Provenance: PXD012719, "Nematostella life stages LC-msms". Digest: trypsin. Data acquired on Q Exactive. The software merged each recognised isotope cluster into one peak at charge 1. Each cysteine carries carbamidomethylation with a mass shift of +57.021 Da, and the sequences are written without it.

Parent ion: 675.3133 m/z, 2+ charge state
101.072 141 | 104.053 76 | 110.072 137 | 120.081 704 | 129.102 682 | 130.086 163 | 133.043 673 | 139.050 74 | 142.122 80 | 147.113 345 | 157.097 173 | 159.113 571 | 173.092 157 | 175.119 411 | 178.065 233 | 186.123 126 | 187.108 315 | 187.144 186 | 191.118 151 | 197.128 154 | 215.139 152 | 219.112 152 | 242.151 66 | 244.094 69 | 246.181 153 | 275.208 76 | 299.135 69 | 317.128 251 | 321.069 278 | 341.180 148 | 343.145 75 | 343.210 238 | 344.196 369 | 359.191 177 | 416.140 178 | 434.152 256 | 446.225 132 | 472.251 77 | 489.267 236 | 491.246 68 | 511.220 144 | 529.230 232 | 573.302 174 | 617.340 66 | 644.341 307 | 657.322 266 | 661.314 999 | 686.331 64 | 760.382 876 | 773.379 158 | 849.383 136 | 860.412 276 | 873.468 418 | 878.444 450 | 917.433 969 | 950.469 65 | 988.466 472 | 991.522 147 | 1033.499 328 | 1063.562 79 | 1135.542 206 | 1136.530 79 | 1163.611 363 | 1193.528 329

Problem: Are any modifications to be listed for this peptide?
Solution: No, there is none to report.

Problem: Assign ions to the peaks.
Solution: 147.113 = y(1) +K, 246.181 = y(2) +V, 489.267 = y(4) +NE, 661.314 = y(6) +GD, 760.382 = y(7) +V, 873.468 = y(8) +L, 1033.499 = y(9) +C, 1193.528 = y(10) +C, 157.097 = b(2) +GV, 317.128 = b(3) +C, 130.086 = y(1)-NH3, 129.102 = a(2), 416.140 = internal-GDNE, 434.152 = internal-CCL, 133.043 = imm C(cam)

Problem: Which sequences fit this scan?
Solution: GVCCLVGDNEVK
Reliability: 99%
Also possible: nothing close